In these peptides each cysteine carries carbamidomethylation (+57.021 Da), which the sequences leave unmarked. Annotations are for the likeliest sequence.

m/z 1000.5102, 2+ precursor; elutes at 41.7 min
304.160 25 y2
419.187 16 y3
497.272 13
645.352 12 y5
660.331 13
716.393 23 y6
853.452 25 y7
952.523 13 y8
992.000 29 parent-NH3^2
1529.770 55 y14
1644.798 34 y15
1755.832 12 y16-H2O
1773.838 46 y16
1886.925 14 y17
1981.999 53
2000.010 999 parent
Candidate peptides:
1. LLEN(+0.98)GANTSFVHALLDER 0.98
Elemental formula: C87H138N24O30 | Error: +2.4 ppm | Taxon: Caulobacter vibrioides | Observed mass: 1999.006 Da | Residues whose order the peaks leave open: G5-F10, E17-R18

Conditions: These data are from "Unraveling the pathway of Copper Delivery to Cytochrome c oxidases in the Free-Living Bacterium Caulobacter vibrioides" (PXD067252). Species of origin: Caulobacter vibrioides NA1000. The sample: strain: NA1000; material: whole cells. The digest was prepared with trypsin. Instrument | timsTOF Pro.